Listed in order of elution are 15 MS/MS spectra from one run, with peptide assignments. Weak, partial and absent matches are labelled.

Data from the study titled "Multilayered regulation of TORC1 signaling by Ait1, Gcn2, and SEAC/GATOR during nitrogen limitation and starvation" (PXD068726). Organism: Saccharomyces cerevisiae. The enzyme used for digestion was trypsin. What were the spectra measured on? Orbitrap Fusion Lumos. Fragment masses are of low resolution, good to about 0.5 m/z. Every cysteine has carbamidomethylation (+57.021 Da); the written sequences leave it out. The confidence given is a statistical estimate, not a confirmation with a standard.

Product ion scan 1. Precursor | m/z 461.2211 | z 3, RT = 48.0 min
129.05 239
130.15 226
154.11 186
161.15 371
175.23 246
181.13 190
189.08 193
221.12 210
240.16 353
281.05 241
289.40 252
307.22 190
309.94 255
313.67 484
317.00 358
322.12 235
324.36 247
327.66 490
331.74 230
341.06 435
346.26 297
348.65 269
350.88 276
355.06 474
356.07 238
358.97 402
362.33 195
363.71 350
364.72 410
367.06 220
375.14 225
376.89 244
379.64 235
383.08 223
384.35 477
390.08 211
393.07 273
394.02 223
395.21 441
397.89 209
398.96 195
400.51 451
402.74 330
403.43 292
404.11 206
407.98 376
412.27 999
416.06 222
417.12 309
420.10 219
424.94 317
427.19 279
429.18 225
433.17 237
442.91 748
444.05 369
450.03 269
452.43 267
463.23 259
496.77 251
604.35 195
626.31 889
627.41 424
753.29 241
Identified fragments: 400.51 -> y(3)+, 626.31 -> y(5)+, 463.23 -> y(8)++, 189.08 -> b(2)+, 427.19 -> b(8)++, 442.91 -> b(9)-H3PO4++, 161.15 -> a(2)+, 627.41 -> y(5)+ iso1
Peptide: TSS[Phospho]TPTTPERPK, probability 0.45; or TSST[Phospho]PTTPERPK, probability 0.20; or TS[Phospho]STPTTPERPK, probability 0.15; or T[Phospho]SSTPTTPERPK, probability 0.05; or none of these, probability 0.15
These differ only in where the modification sits.

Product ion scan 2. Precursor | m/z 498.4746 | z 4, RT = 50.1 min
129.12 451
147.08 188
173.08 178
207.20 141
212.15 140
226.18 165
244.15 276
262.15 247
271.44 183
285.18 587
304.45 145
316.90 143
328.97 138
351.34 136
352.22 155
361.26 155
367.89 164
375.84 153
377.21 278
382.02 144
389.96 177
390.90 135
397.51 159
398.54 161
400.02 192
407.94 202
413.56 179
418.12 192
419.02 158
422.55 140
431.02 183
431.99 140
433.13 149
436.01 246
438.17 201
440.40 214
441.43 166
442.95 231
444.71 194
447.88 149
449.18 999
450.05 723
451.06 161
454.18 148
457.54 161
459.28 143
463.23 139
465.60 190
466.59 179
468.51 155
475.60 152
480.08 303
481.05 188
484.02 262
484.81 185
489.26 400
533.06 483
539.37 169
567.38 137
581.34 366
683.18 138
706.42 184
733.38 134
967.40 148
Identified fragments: 147.08 -> y(1)+, 262.15 -> y(2)+, 377.21 -> y(3)+, 733.38 -> y(6)+, 967.40 -> y(8)+, 533.06 -> y(9)++, 581.34 -> y(10)++, 683.18 -> b(6)+, 129.12 -> y(1)-H2O+, 244.15 -> y(2)-H2O+, 484.02 -> b(4)+ or y(8)++
Peptide: SKTS[Phospho]AQM[Oxidation]PPPHENIDDK, probability 0.45; or S[Phospho]KTSAQM[Oxidation]PPPHENIDDK, probability 0.35; or SKT[Phospho]SAQM[Oxidation]PPPHENIDDK, probability 0.20
These differ only in where the modification sits.

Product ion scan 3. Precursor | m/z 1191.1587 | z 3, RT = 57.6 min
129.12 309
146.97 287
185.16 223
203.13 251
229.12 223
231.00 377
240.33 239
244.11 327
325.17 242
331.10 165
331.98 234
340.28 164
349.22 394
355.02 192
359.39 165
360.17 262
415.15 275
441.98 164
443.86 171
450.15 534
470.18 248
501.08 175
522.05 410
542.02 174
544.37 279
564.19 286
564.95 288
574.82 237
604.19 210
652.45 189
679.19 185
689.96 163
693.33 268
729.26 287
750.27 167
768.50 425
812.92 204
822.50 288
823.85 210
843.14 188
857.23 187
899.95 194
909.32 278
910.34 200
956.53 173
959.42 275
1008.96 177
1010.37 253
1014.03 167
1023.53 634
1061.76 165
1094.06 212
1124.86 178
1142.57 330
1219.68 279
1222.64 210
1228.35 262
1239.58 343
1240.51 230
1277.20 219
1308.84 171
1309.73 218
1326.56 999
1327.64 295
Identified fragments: 146.97 -> y(1)+, 349.22 -> y(3)+, 450.15 -> y(4)+, 564.19 -> y(5)+, 693.33 -> y(6)+, 822.50 -> y(7)+, 909.32 -> y(8)+, 1023.53 -> y(9)+, 1239.58 -> y(11)+, 1326.56 -> y(12)+, 231.00 -> b(2)+, 360.17 -> b(3)+, 1010.37 -> b(18)++, 129.12 -> y(1)-H2O+, 244.11 -> y(2)-H2O+, 331.10 -> y(3)-H2O+, 470.18 -> b(4)-H2O+, 203.13 -> a(2)+, 910.34 -> y(8)+ iso1, 1240.51 -> y(11)+ iso1, 1327.64 -> y(12)+ iso1
Peptide: DDEQSNEDNATANNQKDENISSENSEENTSDK, probability 0.90
Modified residues: none | Error: +9.0 ppm

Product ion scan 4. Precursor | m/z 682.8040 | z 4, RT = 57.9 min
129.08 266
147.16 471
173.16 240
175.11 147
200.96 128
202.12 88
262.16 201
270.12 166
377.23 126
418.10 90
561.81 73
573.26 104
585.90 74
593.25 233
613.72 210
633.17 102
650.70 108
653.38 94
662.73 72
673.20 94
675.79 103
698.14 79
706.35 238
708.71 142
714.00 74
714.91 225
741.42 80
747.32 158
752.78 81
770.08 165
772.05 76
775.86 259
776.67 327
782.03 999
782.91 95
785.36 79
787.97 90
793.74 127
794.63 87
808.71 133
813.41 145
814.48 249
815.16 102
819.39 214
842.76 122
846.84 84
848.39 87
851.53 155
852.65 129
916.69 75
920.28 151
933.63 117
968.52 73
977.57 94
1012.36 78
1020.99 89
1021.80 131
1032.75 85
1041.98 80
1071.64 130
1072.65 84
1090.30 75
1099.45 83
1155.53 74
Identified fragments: 147.16 -> y(1)+, 262.16 -> y(2)+, 377.23 -> y(3)+, 593.25 -> y(5)+, 706.35 -> y(6)+, 933.63 -> y(8)+, 842.76 -> y(15)++, 175.11 -> b(2)+, 1012.36 -> b(19)++, 129.08 -> y(1)-H2O+, 851.53 -> y(16)-H3PO4++, 977.57 -> y(18)-H3PO4++, 1020.99 -> y(19)-H3PO4++, 1071.64 -> y(20)-H3PO4++, 782.03 -> y(22)-H3PO4+++, 270.12 -> b(3)-H2O+, 573.26 -> b(6)-NH3+, 1155.53 -> b(12)-NH3+, 814.48 -> y(14)++ or y(22)+++
Peptide: SSISNTSDHDGANRAS[Phospho]DVKISEDDK, probability 0.98
Modified residues: phosphorylation on S16 | Error: +9.1 ppm

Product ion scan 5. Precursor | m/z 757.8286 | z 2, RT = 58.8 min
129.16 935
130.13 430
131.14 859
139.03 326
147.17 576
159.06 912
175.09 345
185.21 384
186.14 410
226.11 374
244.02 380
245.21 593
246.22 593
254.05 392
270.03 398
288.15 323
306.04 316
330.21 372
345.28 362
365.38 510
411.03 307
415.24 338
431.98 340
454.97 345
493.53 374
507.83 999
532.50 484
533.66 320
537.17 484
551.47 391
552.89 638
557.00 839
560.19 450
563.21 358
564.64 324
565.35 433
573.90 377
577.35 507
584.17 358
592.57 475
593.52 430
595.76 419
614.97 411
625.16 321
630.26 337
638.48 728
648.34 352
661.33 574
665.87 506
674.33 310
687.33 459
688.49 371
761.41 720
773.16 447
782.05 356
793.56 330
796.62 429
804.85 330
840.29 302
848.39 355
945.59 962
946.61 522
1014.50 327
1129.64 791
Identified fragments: 147.17 -> y(1)+, 246.22 -> y(2)+, 345.28 -> y(3)+, 674.33 -> y(7)+, 761.41 -> y(8)+, 848.39 -> y(9)+, 945.59 -> y(10)+, 557.00 -> y(11)++, 159.06 -> b(2)+, 288.15 -> b(3)+, 129.16 -> y(1)-H2O+, 1014.50 -> y(11)-H3PO4+, 1129.64 -> y(12)-H3PO4+, 131.14 -> a(2)+, 946.61 -> y(10)+ iso1
Peptide: SAEDS[Phospho]PSSNGGTVVK, probability 0.98
Modified residues: phosphorylation on S5 | Error: +8.5 ppm

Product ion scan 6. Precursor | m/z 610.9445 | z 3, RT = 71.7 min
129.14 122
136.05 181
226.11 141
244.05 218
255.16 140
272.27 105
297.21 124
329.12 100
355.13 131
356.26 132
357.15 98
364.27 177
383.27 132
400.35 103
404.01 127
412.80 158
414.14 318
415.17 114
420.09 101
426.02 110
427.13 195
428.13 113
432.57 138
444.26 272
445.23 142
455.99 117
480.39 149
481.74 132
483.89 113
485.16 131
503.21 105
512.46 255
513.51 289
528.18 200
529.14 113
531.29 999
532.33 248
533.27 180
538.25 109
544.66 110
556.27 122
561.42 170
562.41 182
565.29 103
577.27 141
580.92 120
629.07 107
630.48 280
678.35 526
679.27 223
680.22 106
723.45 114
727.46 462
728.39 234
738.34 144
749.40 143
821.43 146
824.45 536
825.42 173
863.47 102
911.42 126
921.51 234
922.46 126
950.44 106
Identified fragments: 272.27 -> y(2)+, 444.26 -> y(4)+, 531.29 -> y(5)+, 678.35 -> y(6)+, 749.40 -> y(7)+, 863.47 -> y(8)+, 244.05 -> b(2)+, 577.27 -> b(10)++, 255.16 -> y(2)-NH3+, 226.11 -> b(2)-H2O+, 414.14 -> b(4)-H2O+, 129.14 -> a(1)+, 415.17 -> b(4)-H2O+ iso1, 532.33 -> y(5)+ iso1, 679.27 -> y(6)+ iso1
Peptide: RSSTPET[Phospho]ENAFSATPR, probability 0.35; or RSST[Phospho]PETENAFSATPR, probability 0.30; or RSS[Phospho]TPETENAFSATPR, probability 0.15; or RS[Phospho]STPETENAFSATPR, probability 0.15
These differ only in where the modification sits.

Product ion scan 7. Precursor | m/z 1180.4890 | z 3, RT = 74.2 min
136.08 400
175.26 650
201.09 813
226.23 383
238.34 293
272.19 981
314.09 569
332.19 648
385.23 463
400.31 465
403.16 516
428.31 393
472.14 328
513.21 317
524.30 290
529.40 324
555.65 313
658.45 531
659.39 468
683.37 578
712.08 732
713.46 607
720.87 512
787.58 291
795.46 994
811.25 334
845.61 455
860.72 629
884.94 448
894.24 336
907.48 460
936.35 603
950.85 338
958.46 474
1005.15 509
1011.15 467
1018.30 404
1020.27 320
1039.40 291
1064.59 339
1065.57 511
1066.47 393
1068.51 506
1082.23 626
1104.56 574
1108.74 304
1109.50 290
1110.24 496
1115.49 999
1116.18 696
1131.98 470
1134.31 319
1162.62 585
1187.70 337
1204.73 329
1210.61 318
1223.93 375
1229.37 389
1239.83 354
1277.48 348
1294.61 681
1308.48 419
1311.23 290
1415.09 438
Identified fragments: 175.26 -> y(1)+, 272.19 -> y(2)+, 400.31 -> y(3)+, 529.40 -> y(4)+, 658.45 -> y(5)+, 936.35 -> y(7)+, 1065.57 -> y(8)+, 1294.61 -> y(10)+, 201.09 -> b(2)+, 332.19 -> b(3)+, 403.16 -> b(4)+, 1210.61 -> b(11)+, 720.87 -> b(13)++, 524.30 -> y(8)-H2O++, 385.23 -> b(4)-H2O+, 1131.98 -> b(20)-H3PO4++, 787.58 -> y(19)-H3PO4+++ or b(20)+++, 136.08 -> imm Y, 1066.47 -> y(8)+ iso1
Peptide: EAMAISEHNVKDDS[Phospho]DLS[Phospho]DKDNEYDEEKPR, probability 0.90; or EAMAIS[Phospho]EHNVKDDS[Phospho]DLSDKDNEYDEEKPR, probability 0.05
These differ only in where the modification sits.
Modified residues: phosphorylation on S14 and phosphorylation on S17 | Error: +9.4 ppm

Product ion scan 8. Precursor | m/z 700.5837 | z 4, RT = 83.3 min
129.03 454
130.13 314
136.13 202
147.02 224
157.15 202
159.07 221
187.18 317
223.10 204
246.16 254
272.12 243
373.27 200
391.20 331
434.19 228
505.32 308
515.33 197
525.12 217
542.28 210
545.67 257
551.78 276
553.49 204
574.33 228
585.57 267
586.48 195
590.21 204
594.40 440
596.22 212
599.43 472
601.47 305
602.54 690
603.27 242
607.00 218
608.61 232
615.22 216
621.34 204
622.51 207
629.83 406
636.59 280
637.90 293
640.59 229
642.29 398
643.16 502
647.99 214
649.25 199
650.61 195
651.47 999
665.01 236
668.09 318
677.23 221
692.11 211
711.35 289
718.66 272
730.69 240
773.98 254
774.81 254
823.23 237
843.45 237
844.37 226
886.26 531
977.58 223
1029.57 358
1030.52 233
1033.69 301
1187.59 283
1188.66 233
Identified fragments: 147.02 -> y(1)+, 246.16 -> y(2)+, 434.19 -> y(4)+, 505.32 -> y(5)+, 642.29 -> y(6)+, 843.45 -> y(8)+, 1029.57 -> y(10)+, 515.33 -> y(10)++, 1187.59 -> y(12)+, 594.40 -> y(12)++, 629.83 -> y(13)++, 730.69 -> y(15)++, 525.12 -> y(16)+++, 886.26 -> b(17)++, 823.23 -> b(24)+++, 129.03 -> y(1)-H2O+, 711.35 -> b(7)-H3PO4+ or y(7)-H2O+, 1188.66 -> y(12)+ iso1
Peptide: MKS[Phospho]PTLASTDDINSASASVNSHATSVK, probability 0.80; or MKSPT[Phospho]LASTDDINSASASVNSHATSVK, probability 0.10; or MKSPTLAS[Phospho]TDDINSASASVNSHATSVK, probability 0.05
These differ only in where the modification sits.

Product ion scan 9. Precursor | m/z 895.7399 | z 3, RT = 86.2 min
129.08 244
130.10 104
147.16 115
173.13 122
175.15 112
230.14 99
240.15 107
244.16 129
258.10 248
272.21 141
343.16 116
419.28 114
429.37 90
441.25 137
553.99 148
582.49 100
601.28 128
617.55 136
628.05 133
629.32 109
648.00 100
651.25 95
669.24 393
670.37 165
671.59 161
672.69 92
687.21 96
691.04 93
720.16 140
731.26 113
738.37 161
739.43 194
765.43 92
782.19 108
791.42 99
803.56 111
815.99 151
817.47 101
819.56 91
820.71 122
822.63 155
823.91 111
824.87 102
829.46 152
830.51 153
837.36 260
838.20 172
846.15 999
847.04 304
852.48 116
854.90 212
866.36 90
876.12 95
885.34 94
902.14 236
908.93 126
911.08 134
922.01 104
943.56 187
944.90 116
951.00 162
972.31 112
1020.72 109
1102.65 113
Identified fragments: 272.21 -> y(2)+, 669.24 -> y(6)+, 951.00 -> y(17)++, 738.37 -> y(7)-H3PO4+, 258.10 -> b(3)-H2O+, 147.16 -> a(2)+, 175.15 -> y(1)+ or b(2)+, 902.14 -> y(17)-H3PO4++ or y(16)++, 670.37 -> y(6)+ iso1
Peptide: SSTVTAGT[Phospho]PSSSSSIQYKS[Phospho]PSNVPR, probability 0.25; or S[Phospho]STVTAGTPSSSSSIQYKS[Phospho]PSNVPR, probability 0.15; or SS[Phospho]TVTAGTPSSSSSIQYKS[Phospho]PSNVPR, probability 0.10; or SSTVT[Phospho]AGTPSSSSSIQYKS[Phospho]PSNVPR, probability 0.10; or none of these, probability 0.40
These differ only in where the modification sits.

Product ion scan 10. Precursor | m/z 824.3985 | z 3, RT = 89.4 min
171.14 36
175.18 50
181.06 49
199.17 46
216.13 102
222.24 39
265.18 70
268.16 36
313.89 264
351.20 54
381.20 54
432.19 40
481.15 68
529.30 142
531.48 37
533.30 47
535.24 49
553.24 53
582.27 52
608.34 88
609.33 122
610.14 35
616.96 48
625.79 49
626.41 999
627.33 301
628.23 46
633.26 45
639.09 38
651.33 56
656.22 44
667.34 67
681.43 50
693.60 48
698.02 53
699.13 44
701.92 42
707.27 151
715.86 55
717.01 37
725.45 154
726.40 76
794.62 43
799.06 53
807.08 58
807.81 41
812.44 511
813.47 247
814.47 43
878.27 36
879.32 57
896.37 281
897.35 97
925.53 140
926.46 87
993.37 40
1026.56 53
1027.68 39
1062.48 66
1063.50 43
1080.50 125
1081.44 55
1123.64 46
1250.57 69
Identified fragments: 175.18 -> y(1)+, 432.19 -> y(4)+, 529.30 -> y(5)+, 265.18 -> y(5)++, 626.41 -> y(6)+, 313.89 -> y(6)++, 725.45 -> y(7)+, 812.44 -> y(8)+, 925.53 -> y(9)+, 1026.56 -> y(10)+, 1123.64 -> y(11)+, 216.13 -> b(2)+, 667.34 -> b(6)+, 896.37 -> b(8)+, 993.37 -> b(9)+, 1080.50 -> b(10)+, 608.34 -> y(6)-H2O+, 609.33 -> y(6)-NH3+, 199.17 -> b(2)-NH3+, 535.24 -> b(5)-H2O+, 1062.48 -> b(10)-H2O+, 1250.57 -> b(12)-H3PO4+, 625.79 -> b(12)-H3PO4++, 610.14 -> y(6)-NH3+ iso1, 627.33 -> y(6)+ iso1, 726.40 -> y(7)+ iso1, 813.47 -> y(8)+ iso1, 897.35 -> b(8)+ iso1, 926.46 -> y(9)+ iso1, 1027.68 -> y(10)+ iso1, 1081.44 -> b(10)+ iso1
Peptide: TNVTHNNDPSTS[Phospho]PTISVPPGVTR, probability 0.45; or TNVTHNNDPS[Phospho]TSPTISVPPGVTR, probability 0.30; or TNVTHNNDPST[Phospho]SPTISVPPGVTR, probability 0.25
These differ only in where the modification sits.

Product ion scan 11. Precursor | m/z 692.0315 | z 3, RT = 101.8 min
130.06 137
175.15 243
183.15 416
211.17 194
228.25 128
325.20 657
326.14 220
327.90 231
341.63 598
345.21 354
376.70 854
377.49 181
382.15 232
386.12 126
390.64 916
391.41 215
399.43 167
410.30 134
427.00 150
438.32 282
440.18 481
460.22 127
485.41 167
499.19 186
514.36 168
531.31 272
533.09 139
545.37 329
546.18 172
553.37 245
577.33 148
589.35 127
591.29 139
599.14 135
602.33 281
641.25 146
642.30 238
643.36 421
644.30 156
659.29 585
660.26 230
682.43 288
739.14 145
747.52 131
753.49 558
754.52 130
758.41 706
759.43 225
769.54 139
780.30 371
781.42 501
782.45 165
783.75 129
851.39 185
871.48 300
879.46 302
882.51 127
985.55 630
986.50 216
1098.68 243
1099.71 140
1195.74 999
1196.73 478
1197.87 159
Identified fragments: 175.15 -> y(1)+, 345.21 -> y(3)+, 460.22 -> y(4)+, 531.31 -> y(5)+, 758.41 -> y(7)+, 871.48 -> y(8)+, 985.55 -> y(9)+, 1098.68 -> y(10)+, 1195.74 -> y(11)+, 643.36 -> b(5)+, 780.30 -> b(6)+, 390.64 -> b(6)++, 879.46 -> b(7)+, 545.37 -> b(9)++, 602.33 -> b(10)++, 642.30 -> y(6)-NH3+, 589.35 -> y(11)-H2O++, 682.43 -> b(6)-H3PO4+, 341.63 -> b(6)-H3PO4++, 781.42 -> b(7)-H3PO4+, 553.37 -> b(10)-H3PO4++, 851.39 -> a(7)+, 644.30 -> b(5)+ iso1, 759.43 -> y(7)+ iso1, 782.45 -> b(7)-H3PO4+ iso1, 986.50 -> y(9)+ iso1, 1099.71 -> y(10)+ iso1, 1196.73 -> y(11)+ iso1
Peptide: RGS[Phospho]VYHVPLNIVQADAVR, probability 0.99
Modified residues: phosphorylation on S3 | Error: +9.9 ppm

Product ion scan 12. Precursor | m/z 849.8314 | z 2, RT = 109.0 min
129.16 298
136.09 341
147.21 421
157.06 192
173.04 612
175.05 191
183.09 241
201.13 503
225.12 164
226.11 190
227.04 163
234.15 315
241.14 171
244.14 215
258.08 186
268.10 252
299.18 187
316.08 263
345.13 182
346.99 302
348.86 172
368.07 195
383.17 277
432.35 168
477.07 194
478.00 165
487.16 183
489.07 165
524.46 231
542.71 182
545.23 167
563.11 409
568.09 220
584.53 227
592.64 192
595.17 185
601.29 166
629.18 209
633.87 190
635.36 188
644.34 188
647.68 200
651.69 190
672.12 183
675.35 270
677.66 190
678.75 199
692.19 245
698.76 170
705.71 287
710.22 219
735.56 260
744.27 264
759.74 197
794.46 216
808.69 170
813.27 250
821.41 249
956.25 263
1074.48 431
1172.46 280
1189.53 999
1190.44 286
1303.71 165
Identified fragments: 147.21 -> y(1)+, 234.15 -> y(2)+, 346.99 -> y(3)+, 563.11 -> y(5)+, 692.19 -> y(6)+, 821.41 -> y(7)+, 201.13 -> b(2)+, 129.16 -> y(1)-H2O+, 545.23 -> y(5)-H2O+, 675.35 -> y(6)-NH3+, 1172.46 -> y(10)-H3PO4+, 183.09 -> b(2)-H2O+, 173.04 -> a(2)+
Peptide: ISIDS[Phospho]S[Phospho]DEESELSK, probability 0.85; or IS[Phospho]IDS[Phospho]SDEESELSK, probability 0.05; or IS[Phospho]IDSS[Phospho]DEESELSK, probability 0.05
These differ only in where the modification sits.
Modified residues: phosphorylation on S5 and phosphorylation on S6 | Error: +9.4 ppm

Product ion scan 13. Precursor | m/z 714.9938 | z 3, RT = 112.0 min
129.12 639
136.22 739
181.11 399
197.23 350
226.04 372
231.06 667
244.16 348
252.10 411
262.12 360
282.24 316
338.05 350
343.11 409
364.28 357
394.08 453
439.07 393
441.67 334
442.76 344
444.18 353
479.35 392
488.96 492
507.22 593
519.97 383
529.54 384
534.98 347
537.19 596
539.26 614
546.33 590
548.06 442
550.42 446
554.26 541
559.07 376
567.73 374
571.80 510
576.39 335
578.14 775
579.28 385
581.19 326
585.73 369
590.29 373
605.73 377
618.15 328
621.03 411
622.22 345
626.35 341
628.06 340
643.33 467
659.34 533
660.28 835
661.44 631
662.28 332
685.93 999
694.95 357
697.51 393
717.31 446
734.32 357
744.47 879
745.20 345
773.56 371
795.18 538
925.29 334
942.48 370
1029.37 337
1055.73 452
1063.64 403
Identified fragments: 262.12 -> y(2)+, 581.19 -> y(10)++, 231.06 -> b(2)+, 394.08 -> b(3)+, 507.22 -> b(4)+, 578.14 -> b(5)+, 136.22 -> imm Y, 579.28 -> b(5)+ iso1
Peptide: TEYLAPPPLSEEQAS[Phospho]STDK, probability 0.40; or TEYLAPPPLSEEQASS[Phospho]TDK, probability 0.35; or TEYLAPPPLSEEQASST[Phospho]DK, probability 0.15; or TEYLAPPPLS[Phospho]EEQASSTDK, probability 0.05
These differ only in where the modification sits.

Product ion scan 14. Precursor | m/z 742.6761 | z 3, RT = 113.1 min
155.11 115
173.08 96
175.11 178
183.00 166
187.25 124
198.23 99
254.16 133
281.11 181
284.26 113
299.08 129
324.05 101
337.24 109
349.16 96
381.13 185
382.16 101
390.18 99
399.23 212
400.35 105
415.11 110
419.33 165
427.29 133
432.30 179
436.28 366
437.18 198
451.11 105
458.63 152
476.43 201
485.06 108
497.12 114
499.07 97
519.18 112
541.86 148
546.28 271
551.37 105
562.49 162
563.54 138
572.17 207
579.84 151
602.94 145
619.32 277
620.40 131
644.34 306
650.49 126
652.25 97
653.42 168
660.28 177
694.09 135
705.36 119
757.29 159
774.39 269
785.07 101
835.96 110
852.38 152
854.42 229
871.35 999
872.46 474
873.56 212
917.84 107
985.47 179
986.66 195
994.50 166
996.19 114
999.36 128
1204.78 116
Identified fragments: 175.11 -> y(1)+, 432.30 -> y(4)+, 660.28 -> y(6)+, 774.39 -> y(7)+, 871.35 -> y(8)+, 436.28 -> y(8)++, 985.47 -> y(9)+, 281.11 -> b(2)+, 497.12 -> b(4)+, 644.34 -> b(5)+, 854.42 -> y(8)-NH3+, 399.23 -> b(4)-H3PO4+, 572.17 -> b(11)-H3PO4++, 546.28 -> y(5)+ or b(5)-H3PO4+, 872.46 -> y(8)+ iso1
Peptide: S[Phospho]LTDFQGLNNANPNNNGSLR, probability 0.90; or SLT[Phospho]DFQGLNNANPNNNGSLR, probability 0.10
These differ only in where the modification sits.
Modified residues: phosphorylation on S1 | Error: +9.1 ppm

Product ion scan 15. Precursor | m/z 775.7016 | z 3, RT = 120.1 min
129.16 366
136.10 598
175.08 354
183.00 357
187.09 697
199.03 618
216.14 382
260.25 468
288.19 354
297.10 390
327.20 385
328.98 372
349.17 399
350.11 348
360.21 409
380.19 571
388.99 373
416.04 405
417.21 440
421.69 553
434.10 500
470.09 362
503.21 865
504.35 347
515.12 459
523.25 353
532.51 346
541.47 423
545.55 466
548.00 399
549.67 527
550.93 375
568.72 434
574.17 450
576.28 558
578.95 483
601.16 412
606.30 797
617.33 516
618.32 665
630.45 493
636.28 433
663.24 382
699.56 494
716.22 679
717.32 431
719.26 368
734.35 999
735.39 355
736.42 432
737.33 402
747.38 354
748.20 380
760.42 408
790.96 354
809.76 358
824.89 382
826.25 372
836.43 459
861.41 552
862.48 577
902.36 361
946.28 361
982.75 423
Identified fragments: 260.25 -> y(2)+, 503.21 -> y(4)+, 747.38 -> y(6)+, 861.41 -> y(7)+, 748.20 -> y(14)++, 380.19 -> b(3)+, 576.28 -> b(5)+, 663.24 -> b(6)+, 734.35 -> b(7)+, 902.36 -> b(9)+, 129.16 -> y(1)-H2O+, 504.35 -> y(4)+ iso1, 735.39 -> b(7)+ iso1
Peptide: TPT[Phospho]PVSAPATGSSTENMLDQLK, probability 0.60; or T[Phospho]PTPVSAPATGSSTENMLDQLK, probability 0.20; or TPTPVS[Phospho]APATGSSTENMLDQLK, probability 0.10
These differ only in where the modification sits.